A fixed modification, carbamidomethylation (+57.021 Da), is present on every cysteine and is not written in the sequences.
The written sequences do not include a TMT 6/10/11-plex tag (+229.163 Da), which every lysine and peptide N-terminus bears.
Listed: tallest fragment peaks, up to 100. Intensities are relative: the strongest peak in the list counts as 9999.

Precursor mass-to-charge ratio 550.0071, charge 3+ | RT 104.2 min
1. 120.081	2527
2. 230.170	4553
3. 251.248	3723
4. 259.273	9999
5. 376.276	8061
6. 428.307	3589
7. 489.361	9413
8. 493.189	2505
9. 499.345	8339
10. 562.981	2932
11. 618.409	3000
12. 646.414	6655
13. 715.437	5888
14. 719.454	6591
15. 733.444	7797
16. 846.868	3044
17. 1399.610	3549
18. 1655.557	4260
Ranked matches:
#1 VVAFSPVTELK: secure, 99%
Mods: only the fixed ones
Elemental formula: C72[13C]8H132N14[15N]2O20
Monoisotopic mass: 1647.0013 Da
Precursor error: -1.1 ppm
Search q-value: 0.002
Protein: ATP-dependent 6-phosphofructokinase, liver type (Pfkl, P12382)
Organism: Mus musculus
Precursor neutral mass: 1646.999 Da
Fragment ions: y2+ 489.36, b3+ 499.35, y1+ 376.28, b5+ 733.44, b4+ 646.41, y4+ 719.45, b5-H2O+ 715.44, tag ion 230.17, b2+ 428.31, y3+ 618.41, immonium F 120.08

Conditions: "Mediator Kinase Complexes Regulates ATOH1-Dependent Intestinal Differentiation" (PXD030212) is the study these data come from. Sample origin: Mus musculus. The study asks how the Mediator kinases CDK8 and CDK19 control intestinal secretory cell differentiation. Mouse small intestinal organoids lacking both kinases were compared with wild-type organoids by phospho-proteomics, and Mediator and SWI/SNF interactors were identified by immunoprecipitation (MED1, MED12, ARID1A, IgG controls). The one deposited run is a TMT-multiplexed mix of conditions. The sample: material: small intestinal organoids. Proteolysis was carried out with trypsin. Instrument | Orbitrap Exploris 480.